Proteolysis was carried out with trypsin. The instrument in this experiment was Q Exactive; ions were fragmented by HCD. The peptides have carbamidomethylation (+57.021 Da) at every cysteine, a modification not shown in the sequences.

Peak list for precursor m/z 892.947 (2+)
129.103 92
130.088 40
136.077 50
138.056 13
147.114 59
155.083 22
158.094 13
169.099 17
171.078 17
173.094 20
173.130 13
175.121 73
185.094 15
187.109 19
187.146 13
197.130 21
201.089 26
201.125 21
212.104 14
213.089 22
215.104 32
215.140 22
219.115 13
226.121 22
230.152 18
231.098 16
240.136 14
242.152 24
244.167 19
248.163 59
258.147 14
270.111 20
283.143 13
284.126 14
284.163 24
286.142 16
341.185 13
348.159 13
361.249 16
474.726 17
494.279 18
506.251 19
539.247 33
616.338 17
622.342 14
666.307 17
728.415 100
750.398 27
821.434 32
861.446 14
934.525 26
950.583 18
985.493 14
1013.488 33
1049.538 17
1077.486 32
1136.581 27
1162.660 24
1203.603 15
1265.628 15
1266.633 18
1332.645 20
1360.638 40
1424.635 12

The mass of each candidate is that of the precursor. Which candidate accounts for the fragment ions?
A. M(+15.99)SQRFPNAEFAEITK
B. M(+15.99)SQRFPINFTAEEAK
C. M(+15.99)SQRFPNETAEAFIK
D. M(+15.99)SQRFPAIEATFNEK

The answer is A.

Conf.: 0.99
Annotated peaks: 147.114 y1; 248.163 y2; 361.249 y3; 666.307 b5; 474.726 b8++; 1077.486 b9; 539.247 b9++; 1424.635 b12; 129.103 y1-H2O; 130.088 y1-NH3; 230.152 y2-H2O; 171.078 b2-CH4SO; 1013.488 b9-CH4SO; 1360.638 b12-CH4SO; 283.143 internal PNA; 348.159 internal AEF